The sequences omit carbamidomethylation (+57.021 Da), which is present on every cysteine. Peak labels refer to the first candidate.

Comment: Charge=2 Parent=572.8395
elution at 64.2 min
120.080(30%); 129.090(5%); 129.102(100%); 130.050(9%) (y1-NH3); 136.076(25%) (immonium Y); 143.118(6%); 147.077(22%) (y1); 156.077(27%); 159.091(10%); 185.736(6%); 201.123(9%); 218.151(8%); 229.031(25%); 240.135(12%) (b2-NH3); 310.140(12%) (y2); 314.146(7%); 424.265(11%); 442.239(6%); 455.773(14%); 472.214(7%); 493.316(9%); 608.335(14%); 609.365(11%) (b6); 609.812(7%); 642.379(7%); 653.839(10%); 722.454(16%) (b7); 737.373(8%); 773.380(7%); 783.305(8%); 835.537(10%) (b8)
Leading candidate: KQLPAAILYQ - 0.90
Modified residues: none
Elemental formula: C54H89N13O14
Calculated monoisotopic mass: 1143.6652 Da
Backbone bonds with an ion: 4 of 9
Organism: Homo sapiens
Neutral mass: 1143.664 Da
Order taken from the database: K1-A6

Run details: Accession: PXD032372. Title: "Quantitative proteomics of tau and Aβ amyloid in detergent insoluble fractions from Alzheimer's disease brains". The sample material stems from Homo sapiens. Sample details: material: frontal cortex; clinical group: Alzheimer's disease. Enzyme: Lys-N. Note that the data were acquired on Orbitrap Eclipse with HCD fragmentation.